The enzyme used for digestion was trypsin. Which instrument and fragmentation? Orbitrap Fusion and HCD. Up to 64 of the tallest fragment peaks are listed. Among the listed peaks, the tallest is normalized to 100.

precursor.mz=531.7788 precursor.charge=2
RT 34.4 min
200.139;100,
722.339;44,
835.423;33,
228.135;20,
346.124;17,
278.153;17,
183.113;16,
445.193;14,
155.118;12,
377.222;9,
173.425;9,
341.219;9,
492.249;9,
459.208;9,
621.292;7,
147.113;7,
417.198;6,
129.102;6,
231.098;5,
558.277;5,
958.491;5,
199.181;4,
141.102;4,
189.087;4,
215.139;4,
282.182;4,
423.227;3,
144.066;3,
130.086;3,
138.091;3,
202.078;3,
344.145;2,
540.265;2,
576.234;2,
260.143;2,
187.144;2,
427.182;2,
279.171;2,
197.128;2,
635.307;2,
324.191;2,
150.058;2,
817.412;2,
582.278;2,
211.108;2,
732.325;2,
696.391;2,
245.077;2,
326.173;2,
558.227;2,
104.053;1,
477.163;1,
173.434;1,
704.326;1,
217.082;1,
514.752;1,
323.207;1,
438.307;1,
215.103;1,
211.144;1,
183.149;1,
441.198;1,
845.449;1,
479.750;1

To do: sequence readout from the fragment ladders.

The uncharged mass of the precursor at m/z 531.7788 (2+) is 1061.543 Da.

y series read C-terminus first; origin at water plus a proton (19.018):
y1 147.113: +128.095 = K
y2 278.153: +131.040 = M
y3 377.222: +99.069 = V
y4 492.249: +115.027 = D
y5 621.292: +129.043 = E
y6 722.339: +101.047 = T
y7 835.423: +113.084 = L/I
From the last y ion up to MH+: 227.13 = a gap that may be A + R, or L/I + N, or Q + V (this step gives no order)

From a start of one proton (1.007), the b ions read from the N-terminal end:
b2 228.135: +227.128 = a gap that may be A + R, or L/I + N, or Q + V (this step gives no order)
b3 341.219: +113.084 = L/I

Putting the steps together: <227.128>LTEDVMK. This is not a full sequence. Leu and Ile weigh the same, so both are written L.

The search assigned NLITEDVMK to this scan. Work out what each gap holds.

NL weighs 227.127, for the gap of 227.128.
Calculated mass 1061.543 Da; observed 1061.543 Da.

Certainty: near certain
Peak annotations: 147.113 (y1); 278.153 (y2); 377.222 (y3); 492.249 (y4); 621.292 (y5); 722.339 (y6); 835.423 (y7); 228.135 (b2); 341.219 (b3); 129.102 (y1-H2O); 130.086 (y1-NH3); 260.143 (y2-H2O); 704.326 (y6-H2O); 817.412 (y7-H2O); 211.108 (b2-NH3); 323.207 (b3-H2O); 324.191 (b3-NH3); 200.139 (a2); 187.144 (int. IT-CO); 197.128 (int. IT-H2O); 215.103 (int. DV); 215.139 (int. IT); 217.082 (int. ED-CO); 231.098 (int. TE); 245.077 (int. ED); 344.145 (int. EDV); 346.124 (int. TED); 445.193 (int. TEDV); 459.208 (int. ITED); 104.053 (immonium M)